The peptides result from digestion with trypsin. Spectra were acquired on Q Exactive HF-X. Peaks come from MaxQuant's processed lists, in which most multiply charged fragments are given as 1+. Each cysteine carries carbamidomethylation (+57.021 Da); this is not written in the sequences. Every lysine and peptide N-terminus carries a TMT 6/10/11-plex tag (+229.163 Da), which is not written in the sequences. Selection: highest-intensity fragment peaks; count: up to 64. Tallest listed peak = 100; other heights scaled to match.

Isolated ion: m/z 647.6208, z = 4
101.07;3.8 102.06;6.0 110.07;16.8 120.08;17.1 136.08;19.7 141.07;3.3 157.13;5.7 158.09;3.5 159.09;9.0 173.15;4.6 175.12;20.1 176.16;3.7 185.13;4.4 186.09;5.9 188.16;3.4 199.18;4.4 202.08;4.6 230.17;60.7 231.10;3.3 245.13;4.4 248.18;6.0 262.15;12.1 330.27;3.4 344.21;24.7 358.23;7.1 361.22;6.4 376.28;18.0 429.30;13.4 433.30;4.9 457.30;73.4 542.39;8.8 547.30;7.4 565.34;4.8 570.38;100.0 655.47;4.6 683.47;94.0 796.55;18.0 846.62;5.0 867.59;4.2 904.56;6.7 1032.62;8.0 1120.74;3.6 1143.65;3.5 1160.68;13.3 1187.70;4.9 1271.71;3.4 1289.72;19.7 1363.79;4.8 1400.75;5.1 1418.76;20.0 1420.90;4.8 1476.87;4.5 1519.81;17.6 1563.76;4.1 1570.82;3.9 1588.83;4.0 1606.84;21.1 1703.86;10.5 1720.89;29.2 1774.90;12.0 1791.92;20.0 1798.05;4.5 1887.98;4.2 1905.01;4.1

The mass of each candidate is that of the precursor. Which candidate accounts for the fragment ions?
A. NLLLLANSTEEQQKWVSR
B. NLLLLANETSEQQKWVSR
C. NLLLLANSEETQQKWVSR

Answer: A, NLLLLANSTEEQQKWVSR. In terms of matched b and y ions, the counts are 20 for A, 18 for B and 18 for C.

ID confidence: firm
Peak labels: 101.07 = immonium Q; 102.06 = immonium E; 157.13 = internal-LA-CO; 158.09 = y1-NH3; 159.09 = immonium W; 175.12 = y1; 185.13 = internal-LA; 186.09 = internal-AN; 202.08 = internal-NS; 230.17 = tag ion; 231.10 = internal-TE; 245.13 = y2-NH3; 262.15 = y2; 344.21 = b1; 361.22 = y3; 429.30 = a2; 457.30 = b2; 542.39 = a3; 547.30 = y4; 570.38 = b3; 655.47 = a4; 683.47 = b4; 796.55 = b5; 867.59 = b6; 904.56 = y5; 1032.62 = y6; 1143.65 = y7-NH3; 1160.68 = y7; 1271.71 = y8-H2O; 1289.72 = y8; 1400.75 = y9-H2O; 1418.76 = y9; 1519.81 = y10; 1588.83 = y11-H2O; 1606.84 = y11; 1703.86 = y12-NH3; 1720.89 = y12; 1774.90 = y13-NH3; 1791.92 = y13; 1887.98 = y14-NH3; 1905.01 = y14